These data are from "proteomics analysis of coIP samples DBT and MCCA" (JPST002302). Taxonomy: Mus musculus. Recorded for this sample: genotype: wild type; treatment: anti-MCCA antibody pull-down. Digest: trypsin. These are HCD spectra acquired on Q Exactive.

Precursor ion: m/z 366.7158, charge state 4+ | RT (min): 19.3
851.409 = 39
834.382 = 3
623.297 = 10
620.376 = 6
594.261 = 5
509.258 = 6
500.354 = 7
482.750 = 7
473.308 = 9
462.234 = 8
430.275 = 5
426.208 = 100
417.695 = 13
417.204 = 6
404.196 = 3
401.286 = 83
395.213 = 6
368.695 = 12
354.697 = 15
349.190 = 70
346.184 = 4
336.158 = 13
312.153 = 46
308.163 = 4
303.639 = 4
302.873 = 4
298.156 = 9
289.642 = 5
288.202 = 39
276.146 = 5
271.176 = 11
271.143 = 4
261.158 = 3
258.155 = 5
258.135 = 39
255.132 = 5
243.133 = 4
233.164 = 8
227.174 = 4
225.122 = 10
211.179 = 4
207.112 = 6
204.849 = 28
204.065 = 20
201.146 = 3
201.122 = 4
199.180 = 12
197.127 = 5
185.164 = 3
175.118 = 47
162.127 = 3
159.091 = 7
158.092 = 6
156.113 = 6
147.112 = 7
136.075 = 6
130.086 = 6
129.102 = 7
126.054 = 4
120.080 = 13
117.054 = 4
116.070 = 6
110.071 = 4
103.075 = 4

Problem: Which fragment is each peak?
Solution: {"175.12": "y1+ +R", "288.20": "y2+ +I", "401.29": "y3+ +I", "201.15": "y3++", "500.35": "y4+ +V", "258.16": "b2+ +TR", "395.21": "b3+ +H", "509.26": "b4+ +N", "255.13": "b4++", "623.30": "b5+ +N", "312.15": "b5++", "368.70": "b6++ +L", "851.41": "b7+ +D", "426.21": "b7++", "482.75": "b8++ +L", "158.09": "y1-NH3+", "271.18": "y2-NH3+", "303.64": "b5-NH3++", "834.38": "b7-NH3+", "417.20": "b7-H2O++", "417.70": "b7-NH3++", "199.18": "II-CO internal", "227.17": "II internal", "110.07": "immonium H"}

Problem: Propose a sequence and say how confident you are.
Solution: TRHNNLDLVIIR
Confidence: 0.99
Close rivals: n/a

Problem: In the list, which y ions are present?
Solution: y1, y2, y3 and y4.

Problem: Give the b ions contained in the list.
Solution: b2, b3, b4, b5, b6, b7 and b8.

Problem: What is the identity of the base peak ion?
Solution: m/z 426.208 is labelled b7++, which refers to the first 7 residues (TRHNNLD), charge 2+.